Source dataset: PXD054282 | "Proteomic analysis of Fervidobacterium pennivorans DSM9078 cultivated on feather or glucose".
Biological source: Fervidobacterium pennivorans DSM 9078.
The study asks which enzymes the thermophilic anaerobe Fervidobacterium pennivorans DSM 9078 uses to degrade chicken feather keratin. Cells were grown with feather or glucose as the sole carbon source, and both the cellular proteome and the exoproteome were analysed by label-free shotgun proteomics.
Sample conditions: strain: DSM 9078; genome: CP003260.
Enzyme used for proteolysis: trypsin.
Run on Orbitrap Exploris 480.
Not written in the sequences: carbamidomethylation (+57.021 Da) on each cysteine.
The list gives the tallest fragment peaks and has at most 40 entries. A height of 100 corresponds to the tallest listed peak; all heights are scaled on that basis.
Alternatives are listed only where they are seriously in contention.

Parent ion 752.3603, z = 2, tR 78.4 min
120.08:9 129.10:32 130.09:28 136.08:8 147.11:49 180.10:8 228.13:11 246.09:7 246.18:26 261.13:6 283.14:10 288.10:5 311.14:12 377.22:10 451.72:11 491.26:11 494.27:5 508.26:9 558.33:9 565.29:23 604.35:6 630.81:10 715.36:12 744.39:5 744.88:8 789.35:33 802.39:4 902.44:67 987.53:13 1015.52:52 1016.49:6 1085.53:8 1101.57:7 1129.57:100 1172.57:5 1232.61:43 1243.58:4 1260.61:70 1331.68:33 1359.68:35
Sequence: IM[Oxidation]ASPWSPPGWMK, 0.99
Modified residues: oxidation on M2; Calculated mass: 1502.7050 Da; Mass error: +0.7 ppm; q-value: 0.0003; Protein match: O-glycosyl hydrolase (Ferpe_0453, H9UAQ0); Location: 193-205; Taxon: Fervidobacterium pennivorans; Order taken from the database: I1-M2, P5-W6, P8-M12
Matched peaks: {"129.10": "y1-18", "130.09": "y1-17", "147.11": "y1", "261.13": "b2", "715.36": "y6", "789.35": "b7", "802.39": "y7", "1085.53": "y9", "1172.57": "y10", "1243.58": "y11"}